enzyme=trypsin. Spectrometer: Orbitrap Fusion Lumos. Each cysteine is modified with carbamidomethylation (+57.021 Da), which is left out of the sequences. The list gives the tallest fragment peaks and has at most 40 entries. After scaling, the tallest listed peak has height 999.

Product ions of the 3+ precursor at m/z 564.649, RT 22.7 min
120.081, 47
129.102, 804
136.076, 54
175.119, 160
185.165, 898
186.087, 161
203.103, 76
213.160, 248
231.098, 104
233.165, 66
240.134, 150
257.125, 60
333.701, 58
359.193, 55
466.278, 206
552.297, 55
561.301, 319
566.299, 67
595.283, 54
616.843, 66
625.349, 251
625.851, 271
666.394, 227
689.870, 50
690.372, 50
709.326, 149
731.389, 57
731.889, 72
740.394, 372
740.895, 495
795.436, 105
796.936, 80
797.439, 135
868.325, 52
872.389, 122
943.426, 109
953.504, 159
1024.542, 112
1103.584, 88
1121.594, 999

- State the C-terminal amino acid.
  Residue: arginine (R).

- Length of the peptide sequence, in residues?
  The peptide is 15 residues long.

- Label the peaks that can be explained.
  y1 +R = 175.119, y3 +YK = 466.278, y5 +TV = 666.394, y5^2 = 333.701, y6 +E = 795.436, y8 +GT = 953.504, y9 +A = 1024.542, y10 +P = 1121.594, y10^2 = 561.301, y11^2 +K = 625.349, y12^2 +E = 689.870, y13^2 +T = 740.394, y14^2 +I = 796.936, b2 +VI = 213.160, y10-18 = 1103.584, y10-18^2 = 552.297, y13-18^2 = 731.389, a2 = 185.165, int(TE-28) = 203.103, int(TE) = 231.098, int(TEK) = 359.193, immonium Y = 136.076, y11^2 13C = 625.851, y12^2 13C = 690.372, y13-18^2 13C = 731.889, y13^2 13C = 740.895, y14^2 13C = 797.439

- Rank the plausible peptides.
  VITEKPAGTETVYKR
Confidence: almost certain